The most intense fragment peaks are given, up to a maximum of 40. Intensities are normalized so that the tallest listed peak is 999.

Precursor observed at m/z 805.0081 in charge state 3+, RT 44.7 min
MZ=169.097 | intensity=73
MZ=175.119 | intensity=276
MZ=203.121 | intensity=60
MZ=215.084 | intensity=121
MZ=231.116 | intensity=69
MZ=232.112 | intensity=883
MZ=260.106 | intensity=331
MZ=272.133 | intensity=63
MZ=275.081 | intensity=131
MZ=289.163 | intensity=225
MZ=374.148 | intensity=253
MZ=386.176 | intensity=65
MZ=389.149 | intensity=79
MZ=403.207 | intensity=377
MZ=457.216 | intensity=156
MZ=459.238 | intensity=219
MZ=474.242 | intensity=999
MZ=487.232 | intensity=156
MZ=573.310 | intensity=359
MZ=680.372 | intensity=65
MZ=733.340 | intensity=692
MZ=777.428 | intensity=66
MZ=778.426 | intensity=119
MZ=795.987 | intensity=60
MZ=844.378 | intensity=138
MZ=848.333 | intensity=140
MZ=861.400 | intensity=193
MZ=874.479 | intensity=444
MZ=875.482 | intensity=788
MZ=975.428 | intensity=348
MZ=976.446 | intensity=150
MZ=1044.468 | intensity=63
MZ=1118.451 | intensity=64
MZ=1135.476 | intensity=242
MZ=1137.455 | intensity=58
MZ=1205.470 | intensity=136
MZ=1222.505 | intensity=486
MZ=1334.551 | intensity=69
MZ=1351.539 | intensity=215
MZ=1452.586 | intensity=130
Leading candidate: C(cam)VGGIGSGC(cam)LTESC(cam)NQC(cam)VANNR
Match confidence: confident
Mods: carbamidomethylation on C1, carbamidomethylation on C9, carbamidomethylation on C14 and carbamidomethylation on C17; Elemental formula: C91H153N33O36S4; Calculated mass: 2412.0039 Da; Precursor error: -0.6 ppm; Matched intensity: 73%; Backbone bonds with an ion: 15 of 21; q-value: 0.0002; Taxon: Dreissena polymorpha; Precursor neutral mass: 2412.002 Da; Residues the ladder does not order: C1-V2, G6-C9, C14-N15
Annotation: 175.119 y1 | 289.163 y2 | 403.207 y3 | 474.242 y4 | 573.310 y5 | 733.340 y6 | 861.400 y7 | 1135.476 y9 | 1222.505 y10 | 1351.539 y11 | 1452.586 y12 | 260.106 b2 | 374.148 b4 | 487.232 b5 | 848.333 b9 | 272.133 y2-NH3 | 386.176 y3-NH3 | 457.216 y4-NH3 | 844.378 y7-NH3 | 1118.451 y9-NH3 | 1205.470 y10-NH3 | 1044.468 b11-H2O | 232.112 a2 | 459.238 a5 | 275.081 internal-C(cam)N

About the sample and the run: Taxonomy: Dreissena polymorpha. The protease used was trypsin. Run on Q Exactive HF.